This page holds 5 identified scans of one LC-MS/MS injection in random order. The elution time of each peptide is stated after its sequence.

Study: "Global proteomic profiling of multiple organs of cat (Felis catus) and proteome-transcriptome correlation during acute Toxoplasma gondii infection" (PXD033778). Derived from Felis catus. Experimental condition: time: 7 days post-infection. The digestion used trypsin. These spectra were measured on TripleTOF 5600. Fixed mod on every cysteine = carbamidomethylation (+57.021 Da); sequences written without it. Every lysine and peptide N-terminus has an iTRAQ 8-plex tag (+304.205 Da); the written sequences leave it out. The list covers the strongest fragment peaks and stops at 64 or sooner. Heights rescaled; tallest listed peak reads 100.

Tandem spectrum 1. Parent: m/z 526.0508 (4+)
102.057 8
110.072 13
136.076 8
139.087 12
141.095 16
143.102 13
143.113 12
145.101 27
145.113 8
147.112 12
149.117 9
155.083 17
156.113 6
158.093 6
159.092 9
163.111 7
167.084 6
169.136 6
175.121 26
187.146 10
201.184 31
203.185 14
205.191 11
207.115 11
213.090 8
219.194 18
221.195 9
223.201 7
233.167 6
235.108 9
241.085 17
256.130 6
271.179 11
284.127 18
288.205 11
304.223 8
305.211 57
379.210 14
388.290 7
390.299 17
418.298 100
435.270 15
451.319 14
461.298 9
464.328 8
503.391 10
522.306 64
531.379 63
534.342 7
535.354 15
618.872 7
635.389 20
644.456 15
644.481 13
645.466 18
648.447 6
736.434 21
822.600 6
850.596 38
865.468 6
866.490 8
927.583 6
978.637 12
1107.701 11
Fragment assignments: {"b1": 418.298, "y4": 522.306, "tag ion": 305.211, "b2": 850.596, "y1": 175.121, "y6": 736.434, "y5": 635.389, "a1": 390.299, "y3": 435.270, "b3": 978.637, "y2-NH3": 271.179, "b4": 1107.701, "y2": 288.205, "b5(2+)": 618.872, "y7": 865.468, "a2": 822.600, "y1-NH3": 158.093}
Match: LKQEEETLSFIR
Probability: 90%
Retention time: 31.3 min

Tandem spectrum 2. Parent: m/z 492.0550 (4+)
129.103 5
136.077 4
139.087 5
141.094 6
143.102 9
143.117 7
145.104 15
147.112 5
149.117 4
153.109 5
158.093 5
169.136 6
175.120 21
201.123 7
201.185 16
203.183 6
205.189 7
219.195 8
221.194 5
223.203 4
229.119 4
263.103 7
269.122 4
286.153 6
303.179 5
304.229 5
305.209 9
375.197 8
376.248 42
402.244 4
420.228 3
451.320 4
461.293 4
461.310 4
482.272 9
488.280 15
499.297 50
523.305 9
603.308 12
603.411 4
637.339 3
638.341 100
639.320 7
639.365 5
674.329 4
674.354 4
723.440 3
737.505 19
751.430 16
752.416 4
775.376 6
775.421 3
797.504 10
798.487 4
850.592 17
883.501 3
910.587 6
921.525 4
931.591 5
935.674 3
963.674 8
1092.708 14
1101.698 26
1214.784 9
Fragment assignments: {"b3": 638.341, "y4": 499.297, "b1": 376.248, "y7": 1101.698, "y1": 175.120, "b4": 751.430, "tag ion": 305.209, "y4-NH3": 482.272, "y8": 1214.784, "internal DI-CO": 201.123, "internal FD": 263.103, "y2-NH3": 286.153, "y1-NH3": 158.093, "y5": 931.591, "y2": 303.179, "internal DI": 229.119, "b6": 921.525, "internal GIK": 603.411, "y3": 402.244}
Match: AFDILGIKPVQR
Probability: 99%
Probable second peptide in the scan: KLLEVTADLAER (4+), giving y3 375.197, y4 488.280, y5 603.308, b2 850.592, b3 963.674
Retention time: 33.0 min

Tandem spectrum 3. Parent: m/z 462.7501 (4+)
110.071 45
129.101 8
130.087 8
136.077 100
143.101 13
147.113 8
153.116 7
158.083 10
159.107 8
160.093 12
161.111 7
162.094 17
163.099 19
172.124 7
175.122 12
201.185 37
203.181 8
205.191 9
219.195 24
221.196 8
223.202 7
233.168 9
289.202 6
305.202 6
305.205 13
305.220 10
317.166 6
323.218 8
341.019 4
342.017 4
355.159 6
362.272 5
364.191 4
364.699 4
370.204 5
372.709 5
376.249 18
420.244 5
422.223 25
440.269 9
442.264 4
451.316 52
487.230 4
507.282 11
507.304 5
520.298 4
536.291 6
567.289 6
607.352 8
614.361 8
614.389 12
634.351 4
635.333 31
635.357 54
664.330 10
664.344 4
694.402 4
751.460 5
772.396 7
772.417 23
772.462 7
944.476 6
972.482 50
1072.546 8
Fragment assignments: {"imm Y": 136.077, "b3": 635.357, "y1": 451.316, "b6": 972.482, "imm H": 110.071, "b5(2+)": 422.223, "b4": 772.417, "b1": 376.249, "y2": 614.389, "b2": 507.282, "a3": 607.352, "b7(2+)": 536.291}
Match: AMQHAEVYYK
Probability: 99%
Retention time: 21.0 min

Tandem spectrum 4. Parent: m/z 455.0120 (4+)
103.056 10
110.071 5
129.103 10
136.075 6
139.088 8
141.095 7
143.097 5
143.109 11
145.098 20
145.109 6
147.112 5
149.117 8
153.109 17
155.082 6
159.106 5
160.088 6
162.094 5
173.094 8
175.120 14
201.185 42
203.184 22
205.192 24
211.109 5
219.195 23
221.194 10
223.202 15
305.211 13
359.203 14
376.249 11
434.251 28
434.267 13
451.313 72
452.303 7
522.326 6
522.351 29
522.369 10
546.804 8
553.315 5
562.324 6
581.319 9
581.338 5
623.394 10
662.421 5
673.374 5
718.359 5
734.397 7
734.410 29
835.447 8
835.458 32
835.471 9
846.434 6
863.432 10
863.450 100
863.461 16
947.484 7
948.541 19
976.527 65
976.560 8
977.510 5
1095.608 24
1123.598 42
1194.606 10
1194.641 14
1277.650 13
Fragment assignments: {"b5": 863.450, "y1": 451.313, "b6": 976.527, "b7": 1123.598, "b4": 734.410, "y2": 522.351, "a7": 1095.608, "a6": 948.541, "b8": 1194.641, "tag ion": 305.211, "b9-H2O": 1277.650, "b1": 376.249, "y3": 623.394, "a5": 835.447, "b5-NH3": 846.434}
Match: ASRDEIFATAK
Probability: 99%
Retention time: 21.5 min

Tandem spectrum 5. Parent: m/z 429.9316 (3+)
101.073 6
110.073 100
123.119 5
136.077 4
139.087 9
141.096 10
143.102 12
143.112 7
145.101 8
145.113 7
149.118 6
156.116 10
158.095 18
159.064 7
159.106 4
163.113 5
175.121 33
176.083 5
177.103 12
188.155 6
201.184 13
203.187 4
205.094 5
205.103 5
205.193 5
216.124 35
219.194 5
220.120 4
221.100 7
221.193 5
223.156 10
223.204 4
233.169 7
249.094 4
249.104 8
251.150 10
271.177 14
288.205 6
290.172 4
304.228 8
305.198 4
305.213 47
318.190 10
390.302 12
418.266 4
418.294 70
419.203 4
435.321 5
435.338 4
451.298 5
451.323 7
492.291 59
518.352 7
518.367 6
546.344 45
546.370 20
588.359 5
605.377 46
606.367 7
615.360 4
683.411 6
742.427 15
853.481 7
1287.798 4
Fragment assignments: {"imm H": 110.073, "b1": 418.294, "y4": 492.291, "tag ion": 305.213, "y5": 605.377, "b2": 546.344, "y1": 175.121, "y1-NH3": 158.095, "y6": 742.427, "y2-NH3": 271.177, "a1": 390.302, "internal GF-CO": 177.103, "internal HL-CO": 223.156, "internal HL": 251.150, "y7-NH3": 853.481, "a2": 518.367, "y2": 288.205, "b3": 683.411, "internal GF": 205.094, "y5-NH3": 588.359, "b5-H2O(2+)": 418.266}
Match: LQHLGFLR
Probability: 99%
Retention time: 28.6 min